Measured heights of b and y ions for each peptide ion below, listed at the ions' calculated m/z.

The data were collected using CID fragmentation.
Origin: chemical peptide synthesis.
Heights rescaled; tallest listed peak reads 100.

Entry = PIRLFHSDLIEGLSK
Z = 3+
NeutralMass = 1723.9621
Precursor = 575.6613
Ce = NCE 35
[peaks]
202.629 2% [y4^2+]
211.144 3% [b2]
234.145 16% [y2]
267.150 1% [y5^2+]
314.202 1% [b5^2+]
323.692 3% [y6^2+]
347.229 4% [y3]
367.245 7% [b3]
380.234 1% [y7^2+]
382.732 86% [b6^2+]
404.250 27% [y4]
437.748 5% [y8^2+]
480.329 5% [b4]
481.264 7% [y9^2+]
483.761 100% [b8^2+]
533.293 41% [y5]
540.303 90% [b9^2+]
549.793 26% [y10^2+]
596.846 31% [b10^2+]
623.327 2% [y11^2+]
627.398 29% [b5]
646.377 46% [y6]
661.367 42% [b11^2+]
679.869 7% [y12^2+]
689.878 38% [b12^2+]
746.420 34% [b13^2+]
757.920 54% [y13^2+]
759.461 55% [y7]
764.457 22% [b6]
789.936 29% [b14^2+]
814.462 7% [y14^2+]
851.489 2% [b7]
874.488 45% [y8]
961.520 66% [y9]
966.516 5% [b8]
1079.600 4% [b9]
1098.579 1% [y10]
1192.684 1% [b10]
1245.647 1% [y11]

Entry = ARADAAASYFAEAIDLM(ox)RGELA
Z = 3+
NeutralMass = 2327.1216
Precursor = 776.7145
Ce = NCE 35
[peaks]
228.146 1% [b2]
243.127 1% [b5^2+]
299.183 1% [b3]
314.164 1% [b7^2+]
332.182 1% [y3]
389.203 1% [y4]
414.210 1% [b4]
439.212 1% [b9^2+]
485.247 1% [b5]
512.746 1% [b10^2+]
517.271 1% [y9^2+]
545.304 2% [y5]
548.265 1% [b11^2+]
556.284 1% [b6]
612.786 1% [b12^2+]
617.311 1% [y11^2+]
627.321 1% [b7]
648.304 6% [b13^2+]
652.829 1% [y12^2+]
692.340 2% [y6]
704.846 7% [b14^2+]
714.353 1% [b8]
726.364 2% [y13^2+]
762.360 6% [b15^2+]
805.424 2% [y7]
807.895 1% [y14^2+]
818.902 2% [b16^2+]
851.411 1% [y15^2+]
877.416 1% [b9]
886.930 1% [y16^2+]
892.420 3% [b17^2+]
920.451 3% [y8]
922.448 1% [y17^2+]
957.967 1% [y18^2+]
970.470 17% [b18^2+]
998.981 7% [b19^2+]
1015.480 1% [y19^2+]
1024.485 1% [b10]
1033.535 2% [y9]
1050.999 1% [y20^2+]
1063.502 100% [b20^2+]
1095.522 1% [b11]
1104.572 1% [y10]
1120.044 1% [b21^2+]
1224.564 1% [b12]
1233.614 1% [y11]
1295.601 1% [b13]
1304.651 1% [y12]
1408.686 1% [b14]
1451.720 1% [y13]
1523.713 1% [b15]

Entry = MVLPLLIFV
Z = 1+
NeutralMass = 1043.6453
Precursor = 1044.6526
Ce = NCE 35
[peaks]
344.200 1% [b3]
378.239 1% [y3]
441.253 1% [b4]
491.323 3% [y4]
554.337 11% [b5]
604.407 5% [y5]
667.421 65% [b6]
701.460 41% [y6]
780.505 100% [b7]
814.544 39% [y7]
913.612 5% [y8]
927.574 68% [b8]

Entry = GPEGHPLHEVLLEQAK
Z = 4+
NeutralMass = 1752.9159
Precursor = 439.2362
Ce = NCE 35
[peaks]
155.081 7% [b2]
173.608 1% [y3^2+]
239.606 3% [b5^2+]
318.819 7% [b9^3+]
346.208 18% [y3]
351.213 19% [y6^2+]
356.201 1% [y9^3+]
393.896 1% [y10^3+]
400.747 8% [y7^2+]
427.231 56% [b12^3+]
465.269 2% [y8^2+]
475.251 67% [y4]
477.725 38% [b9^2+]
478.204 94% [b5]
527.259 99% [b10^2+]
533.798 1% [y9^2+]
536.611 2% [b15^3+]
575.257 6% [b6]
583.801 54% [b11^2+]
588.335 100% [y5]
590.340 8% [y10^2+]
638.867 17% [y11^2+]
640.343 11% [b12^2+]
688.341 1% [b7]
701.419 73% [y6]
704.865 4% [b13^2+]
707.396 1% [y12^2+]
735.907 1% [y13^2+]
768.894 1% [b14^2+]
800.428 4% [y14^2+]
800.488 4% [y7]
804.412 1% [b15^2+]
825.400 1% [b8]
929.530 1% [y8]
954.443 1% [b9]
1053.511 1% [b10]
1066.589 1% [y9]
1166.595 1% [b11]
1179.673 1% [y10]
1276.726 1% [y11]
1279.679 1% [b12]

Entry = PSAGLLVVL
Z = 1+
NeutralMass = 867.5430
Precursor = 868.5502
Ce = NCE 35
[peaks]
256.129 1% [b3]
313.151 2% [b4]
330.239 3% [y3]
426.235 13% [b5]
443.323 2% [y4]
539.319 39% [b6]
556.407 1% [y5]
613.428 1% [y6]
638.387 92% [b7]
684.465 4% [y7]
737.456 100% [b8]
771.497 1% [y8]

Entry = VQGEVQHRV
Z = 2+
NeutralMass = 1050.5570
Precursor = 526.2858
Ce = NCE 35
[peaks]
228.134 24% [b2]
270.156 1% [y4^2+]
274.187 14% [y2]
285.156 5% [b3]
319.690 1% [y5^2+]
384.212 1% [y6^2+]
389.696 1% [b7^2+]
411.246 26% [y3]
412.722 28% [y7^2+]
414.198 10% [b4]
467.746 54% [b8^2+]
476.752 76% [y8^2+]
513.267 5% [b5]
539.305 25% [y4]
638.373 22% [y5]
641.325 5% [b6]
767.416 7% [y6]
778.384 10% [b7]
824.437 100% [y7]
934.485 1% [b8]
952.496 1% [y8]

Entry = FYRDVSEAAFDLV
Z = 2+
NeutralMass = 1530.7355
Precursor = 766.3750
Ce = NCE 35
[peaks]
231.170 3% [y2]
311.139 1% [b2]
346.197 3% [y3]
449.209 1% [b7^2+]
467.240 4% [b3]
484.727 2% [b8^2+]
493.266 9% [y4]
520.246 11% [b9^2+]
564.303 6% [y5]
582.267 3% [b4]
593.780 10% [b10^2+]
611.309 1% [y11^2+]
635.340 7% [y6]
651.293 100% [b11^2+]
681.336 14% [b5]
692.841 2% [y12^2+]
707.836 97% [b12^2+]
768.367 1% [b6]
851.415 5% [y8]
897.410 18% [b7]
950.483 1% [y9]
968.447 25% [b8]
1039.484 41% [b9]
1065.510 1% [y10]
1186.553 28% [b10]
1221.611 1% [y11]
1301.580 25% [b11]
1384.674 1% [y12]
1414.664 1% [b12]